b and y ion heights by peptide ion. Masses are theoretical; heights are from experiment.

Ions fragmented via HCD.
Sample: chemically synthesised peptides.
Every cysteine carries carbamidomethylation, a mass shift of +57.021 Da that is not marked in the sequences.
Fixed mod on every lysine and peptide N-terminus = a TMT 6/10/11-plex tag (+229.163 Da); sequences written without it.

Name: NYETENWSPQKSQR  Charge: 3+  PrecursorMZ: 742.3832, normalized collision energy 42
[175.119 66] = y1+
[303.178 14] = y2+
[344.213 100] = b1+
[374.237 3] = y4++
[390.210 21] = y3+
[486.793 27] = y6++
[507.276 46] = b2+
[530.309 13] = y7++
[623.349 5] = y8++
[636.319 57] = b3+
[680.370 4] = y9++
[737.367 28] = b4+
[744.891 2] = y10++
[747.467 6] = y4+
[795.415 5] = y11++
[859.937 3] = y12++
[866.409 36] = b5+
[875.526 3] = y5+
[941.468 2] = y13++
[972.579 36] = y6+
[980.452 36] = b6+
[1026.015 6] = b13++
[1059.611 17] = y7+
[1166.532 3] = b7+
[1245.690 4] = y8+
[1253.564 2] = b8+
[1359.733 2] = y9+

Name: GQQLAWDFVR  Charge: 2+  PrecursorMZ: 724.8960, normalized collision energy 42
[175.119 87] = y1+
[274.187 11] = y2+
[287.192 24] = b1+
[415.250 35] = b2+
[421.256 100] = y3+
[536.283 9] = y4+
[543.309 85] = b3+
[656.393 52] = b4+
[722.362 7] = y5+
[727.430 50] = b5+
[793.399 11] = y6+
[906.483 8] = y7+
[913.509 6] = b6+
[1028.536 37] = b7+
[1034.542 4] = y8+
[1162.600 2] = y9+
[1175.605 2] = b8+

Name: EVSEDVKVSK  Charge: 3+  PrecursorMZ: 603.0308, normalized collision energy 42
[359.213 80] = b1+
[376.276 34] = y1+
[458.281 27] = b2+
[460.321 13] = y4++
[463.308 55] = y2+
[509.855 100] = y5++
[545.313 15] = b3+
[562.376 41] = y3+
[567.368 11] = y6++
[623.358 29] = b7++
[631.890 7] = y7++
[672.892 12] = b8++
[674.356 14] = b4+
[675.406 21] = y8++
[716.408 6] = b9++
[724.940 29] = y9++
[789.383 77] = b5+
[888.451 16] = b6+
[919.634 5] = y4+

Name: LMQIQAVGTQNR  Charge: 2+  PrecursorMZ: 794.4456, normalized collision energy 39
[175.119 63] = y1+
[289.162 6] = y2+
[343.254 100] = b1+
[474.295 50] = b2+
[518.268 6] = y4+
[575.290 22] = y5+
[602.353 80] = b3+
[674.358 12] = y6+
[715.437 37] = b4+
[745.395 25] = y7+
[843.496 38] = b5+
[873.454 35] = y8+
[914.533 43] = b6+
[986.538 28] = y9+
[1013.602 15] = b7+
[1070.623 6] = b8+
[1114.596 31] = y10+
[1245.637 52] = y11+

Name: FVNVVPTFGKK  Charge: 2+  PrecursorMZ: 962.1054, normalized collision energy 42
[376.276 16] = y1+
[377.239 65] = b1+
[476.307 34] = b2+
[568.366 5] = y6++
[590.350 100] = b3+
[689.418 41] = b4+
[733.534 6] = y2+
[788.487 13] = b5+
[790.555 13] = y3+
[937.624 8] = y4+
[1038.671 3] = y5+
[1135.724 30] = y6+
[1234.792 4] = y7+

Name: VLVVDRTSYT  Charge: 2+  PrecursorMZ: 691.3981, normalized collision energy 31
[120.066 5] = y1+
[283.129 9] = y2+
[329.239 50] = b1+
[442.323 26] = b2+
[456.297 18] = b6++
[506.821 4] = b7++
[541.391 25] = b3+
[550.337 9] = b8++
[627.310 39] = y5+
[631.869 100] = b9++
[742.337 5] = y6+
[755.486 31] = b5+
[841.405 9] = y7+
[940.473 11] = y8+
[1053.557 29] = y9+

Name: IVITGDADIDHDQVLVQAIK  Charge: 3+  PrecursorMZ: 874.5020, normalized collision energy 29
[343.254 61] = b1+
[376.276 79] = y1+
[442.323 18] = b2+
[489.360 32] = y2+
[555.407 11] = b3+
[560.397 39] = y3+
[656.454 18] = b4+
[688.456 61] = y4+
[690.414 11] = y10++
[747.885 57] = b12++
[787.524 39] = y5+
[811.915 86] = b13++
[828.503 21] = b6+
[861.449 100] = b14++
[897.502 11] = y14++
[900.608 68] = y6+
[917.991 61] = b15++
[967.525 32] = b16++
[999.676 14] = y7+
[1014.567 32] = b8+
[1031.555 21] = b17++
[1067.073 14] = b18++
[1242.678 43] = b10+
[1494.848 7] = y11+

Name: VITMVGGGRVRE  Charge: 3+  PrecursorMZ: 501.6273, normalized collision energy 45
[148.060 8] = y1+
[304.162 4] = y2+
[329.239 53] = b1+
[403.230 8] = y3+
[442.323 67] = b2+
[531.280 9] = y10++
[543.370 100] = b3+
[559.331 4] = y4+
[587.822 10] = y11++
[673.374 10] = y6+
[674.411 26] = b4+
[730.395 13] = y7+
[829.464 4] = y8+
[960.504 4] = y9+
[1061.552 6] = y10+

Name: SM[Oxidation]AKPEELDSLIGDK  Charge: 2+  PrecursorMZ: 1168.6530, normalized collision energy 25
[376.276 100] = y1+
[548.324 38] = y3+
[861.524 75] = y6+
[892.533 38] = b4+
[981.019 12] = b14++
[1089.635 12] = y8+
[1444.773 38] = y11+
[1475.782 38] = b9+